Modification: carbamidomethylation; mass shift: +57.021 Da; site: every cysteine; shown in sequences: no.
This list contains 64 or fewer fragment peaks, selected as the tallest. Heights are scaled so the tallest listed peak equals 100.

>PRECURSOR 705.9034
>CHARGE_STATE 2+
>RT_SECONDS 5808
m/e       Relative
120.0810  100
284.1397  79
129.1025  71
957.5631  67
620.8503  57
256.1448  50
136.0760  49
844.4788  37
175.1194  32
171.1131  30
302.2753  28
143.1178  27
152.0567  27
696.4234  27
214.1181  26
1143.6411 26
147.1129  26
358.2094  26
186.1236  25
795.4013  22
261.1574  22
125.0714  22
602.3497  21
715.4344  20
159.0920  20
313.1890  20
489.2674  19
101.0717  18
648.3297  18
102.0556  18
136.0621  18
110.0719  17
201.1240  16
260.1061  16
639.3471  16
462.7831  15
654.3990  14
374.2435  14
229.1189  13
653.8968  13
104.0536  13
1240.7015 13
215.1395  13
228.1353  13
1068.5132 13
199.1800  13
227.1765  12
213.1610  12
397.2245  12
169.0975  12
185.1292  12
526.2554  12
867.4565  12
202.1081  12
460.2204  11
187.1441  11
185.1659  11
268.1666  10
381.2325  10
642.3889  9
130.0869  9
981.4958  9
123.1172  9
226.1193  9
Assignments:
- 102.0556: imm E
- 129.1025: y1-H2O
- 130.0869: y1-NH3
- 143.1178: a2
- 147.1129: y1
- 159.0920: imm W
- 171.1131: b2
- 261.1574: y2
- 268.1666: b3
- 374.2435: y3
- 397.2245: internal-PWL
- 489.2674: y4
- 602.3497: y5
- 620.8503: y10^2+
- 639.3471: internal-PWLEL
- 715.4344: y6
- 844.4788: y7
- 957.5631: y8
- 1143.6411: y9
- 1240.7015: y10
Top hit: VAPWLELLDLNK
How sure: near certain
Competing matches: nothing close
Mods: none
Formula: C67H107N15O18
Monoisotopic mass: 1409.7919 Da
Error: +0.3 ppm
Explained intensity: 37%
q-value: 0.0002
From protein: Calmodulin (Esi_0282_0003, D7FUX5)
Location: 514-525
Organism: Ectocarpus siliculosus
Neutral mass: 1409.792 Da
Residues the ladder does not order: V1-A2

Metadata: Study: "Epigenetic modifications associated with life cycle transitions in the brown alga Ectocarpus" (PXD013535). The sample was obtained from Ectocarpus siliculosus. Sample conditions: strain: Ec32; material: histones from isolated nuclei; extract: acid-extracted histones, SDS-PAGE gel band, protease digest. The peptides result from digestion with trypsin. Fragment spectra were generated by HCD and measured on Q Exactive HF-X.